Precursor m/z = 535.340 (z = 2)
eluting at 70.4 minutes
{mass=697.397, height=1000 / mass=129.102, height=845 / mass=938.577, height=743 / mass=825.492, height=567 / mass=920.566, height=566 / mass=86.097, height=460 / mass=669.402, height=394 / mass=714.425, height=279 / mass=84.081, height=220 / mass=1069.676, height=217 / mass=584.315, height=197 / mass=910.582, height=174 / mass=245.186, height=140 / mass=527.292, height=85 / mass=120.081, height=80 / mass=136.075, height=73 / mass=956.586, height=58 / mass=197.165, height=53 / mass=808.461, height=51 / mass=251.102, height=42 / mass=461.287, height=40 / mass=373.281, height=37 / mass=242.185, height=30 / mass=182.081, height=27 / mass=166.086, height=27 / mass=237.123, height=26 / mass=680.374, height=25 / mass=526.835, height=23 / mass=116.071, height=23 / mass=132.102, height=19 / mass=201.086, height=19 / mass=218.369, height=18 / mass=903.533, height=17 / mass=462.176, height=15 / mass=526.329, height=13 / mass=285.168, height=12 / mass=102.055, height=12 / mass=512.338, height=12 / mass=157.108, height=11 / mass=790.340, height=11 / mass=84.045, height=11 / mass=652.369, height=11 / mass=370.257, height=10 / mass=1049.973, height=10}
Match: RQIEGLKLL
P(correct): 0.99
Modified residues: none; Calculated monoisotopic mass: 1068.6655 Da; Species: Homo sapiens
Fragment ions:
{mass=697.397, height=1000 b6 / mass=129.102, height=845 ? / mass=938.577, height=743 b8 / mass=825.492, height=567 b7 / mass=920.566, height=566 b8-18 / mass=86.097, height=460 Imm-L/I / mass=669.402, height=394 a6 / mass=714.425, height=279 ? / mass=84.081, height=220 Imm-K-17 / mass=1069.676, height=217 precursor / mass=584.315, height=197 b5 / mass=910.582, height=174 a8 / mass=245.186, height=140 y2 / mass=527.292, height=85 b4 / mass=120.081, height=80 ? / mass=136.075, height=73 ? / mass=956.586, height=58 ? / mass=197.165, height=53 ? / mass=808.461, height=51 b7-17 / mass=251.102, height=42 ? / mass=461.287, height=40 ? / mass=373.281, height=37 y3 / mass=242.185, height=30 int. LK / mass=182.081, height=27 ? / mass=166.086, height=27 ? / mass=237.123, height=26 ? / mass=680.374, height=25 b6-17 / mass=526.835, height=23 ? / mass=116.071, height=23 ? / mass=132.102, height=19 y1 / mass=201.086, height=19 ? / mass=218.369, height=18 ? / mass=903.533, height=17 ? / mass=462.176, height=15 ? / mass=526.329, height=13 precursor-18^2 / mass=285.168, height=12 b2 / mass=102.055, height=12 Imm-E / mass=512.338, height=12 ? / mass=157.108, height=11 ? / mass=790.340, height=11 ? / mass=84.045, height=11 Imm-E-18 / mass=652.369, height=11 ? / mass=370.257, height=10 a3 / mass=1049.973, height=10 ?}

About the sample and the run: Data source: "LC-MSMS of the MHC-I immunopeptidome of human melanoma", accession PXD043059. The sample originates from Homo sapiens. The sample: extract: MHC class I immunoprecipitated peptides. Measurement was carried out with no protease digestion. Acquisition was done on orbitrap.